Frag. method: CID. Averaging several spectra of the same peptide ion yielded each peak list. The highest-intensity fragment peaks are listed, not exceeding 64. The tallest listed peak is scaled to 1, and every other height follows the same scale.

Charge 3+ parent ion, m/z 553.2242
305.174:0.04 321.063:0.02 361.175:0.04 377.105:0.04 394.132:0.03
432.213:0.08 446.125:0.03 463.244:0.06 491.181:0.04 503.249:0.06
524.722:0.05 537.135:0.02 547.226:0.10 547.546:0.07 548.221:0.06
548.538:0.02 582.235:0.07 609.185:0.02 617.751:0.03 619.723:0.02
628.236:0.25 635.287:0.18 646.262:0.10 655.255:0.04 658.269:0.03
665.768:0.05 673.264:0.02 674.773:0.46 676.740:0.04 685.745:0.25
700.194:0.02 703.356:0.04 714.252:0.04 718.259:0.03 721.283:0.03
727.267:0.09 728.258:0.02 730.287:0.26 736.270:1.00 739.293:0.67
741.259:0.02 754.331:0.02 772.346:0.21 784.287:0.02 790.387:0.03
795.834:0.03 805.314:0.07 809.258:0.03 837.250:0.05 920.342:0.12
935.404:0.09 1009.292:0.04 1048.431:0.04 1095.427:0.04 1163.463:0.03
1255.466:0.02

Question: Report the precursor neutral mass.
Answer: First m/z − 1.00728, then × 3: 1656.651 Da.

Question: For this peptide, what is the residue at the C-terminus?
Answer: K (lysine).

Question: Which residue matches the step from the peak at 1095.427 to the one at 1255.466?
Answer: The step is 160.039; cysteine (C) with carbamidomethylation has residue mass 160.031 and matches it.

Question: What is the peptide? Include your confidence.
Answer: {"SVTDC[Carbamidomethyl]C[Carbamidomethyl]YHGDGTTGK": "99%"}

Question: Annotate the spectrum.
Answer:
y3+	305.174
internal-C[Carbamidomethyl]C[Carbamidomethyl]	321.063
internal-TDC[Carbamidomethyl]	377.105
y5+	463.244
y13+++	491.181
internal-TDC[Carbamidomethyl]C[Carbamidomethyl]	537.135
precursor-NH3+++	547.546
y10++	548.221
y11-NH3++	619.723
y11++	628.236
y7+	635.287
y12-H2O++	676.740
y12++	685.745
y13-H2O++	727.267
y13++	736.270
y8-H2O+	754.331
y8+	772.346
y9+	935.404
y10+	1095.427
y11+	1255.466